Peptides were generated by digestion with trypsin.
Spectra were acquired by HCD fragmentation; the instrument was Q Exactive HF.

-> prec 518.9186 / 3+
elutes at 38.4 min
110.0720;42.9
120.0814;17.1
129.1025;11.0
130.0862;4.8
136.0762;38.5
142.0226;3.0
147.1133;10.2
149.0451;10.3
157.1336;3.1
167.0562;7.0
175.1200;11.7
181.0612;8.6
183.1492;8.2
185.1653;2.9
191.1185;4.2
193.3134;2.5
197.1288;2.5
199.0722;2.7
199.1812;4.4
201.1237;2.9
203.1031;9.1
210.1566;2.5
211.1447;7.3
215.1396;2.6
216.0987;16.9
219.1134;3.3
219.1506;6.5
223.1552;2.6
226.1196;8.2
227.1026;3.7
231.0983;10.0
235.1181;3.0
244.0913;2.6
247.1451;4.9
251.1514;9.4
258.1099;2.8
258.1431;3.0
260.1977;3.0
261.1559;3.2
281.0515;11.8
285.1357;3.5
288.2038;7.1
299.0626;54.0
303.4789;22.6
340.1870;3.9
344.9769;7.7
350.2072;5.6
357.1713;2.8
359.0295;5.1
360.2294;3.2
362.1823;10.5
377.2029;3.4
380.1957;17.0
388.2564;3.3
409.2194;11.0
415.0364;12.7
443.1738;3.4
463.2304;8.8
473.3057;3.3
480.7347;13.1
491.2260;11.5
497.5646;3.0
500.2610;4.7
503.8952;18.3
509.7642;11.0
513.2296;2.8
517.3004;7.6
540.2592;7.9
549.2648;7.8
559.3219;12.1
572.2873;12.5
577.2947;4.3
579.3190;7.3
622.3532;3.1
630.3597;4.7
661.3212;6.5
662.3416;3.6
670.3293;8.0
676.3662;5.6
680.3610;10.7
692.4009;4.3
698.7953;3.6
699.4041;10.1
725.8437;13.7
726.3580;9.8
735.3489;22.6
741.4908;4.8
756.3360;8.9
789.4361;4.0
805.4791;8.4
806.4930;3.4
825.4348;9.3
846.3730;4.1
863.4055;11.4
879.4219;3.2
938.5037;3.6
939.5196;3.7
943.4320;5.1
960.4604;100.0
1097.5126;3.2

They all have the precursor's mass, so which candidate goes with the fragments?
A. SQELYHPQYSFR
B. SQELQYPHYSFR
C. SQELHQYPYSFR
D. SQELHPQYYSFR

Answer: D (SQELHPQYYSFR). Matched ions (b and y): 7 for A, 7 for B, 9 for C and 11 for D.

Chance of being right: 99%
Ions assigned: {"110.0720": "imm H", "120.0814": "imm F", "136.0762": "imm Y", "175.1200": "y1", "199.0722": "b2-NH3", "216.0987": "b2", "362.1823": "int. ELH-H2O", "380.1957": "int. ELH", "409.2194": "y3", "480.7347": "y7++", "540.2592": "y8-H2O++", "549.2648": "y8++", "572.2873": "y4", "661.3212": "y10-H2O++", "670.3293": "y10++", "725.8437": "y11-NH3++", "735.3489": "y5", "846.3730": "y6-NH3", "863.4055": "y6", "943.4320": "y7-NH3", "960.4604": "y7", "1097.5126": "y8"}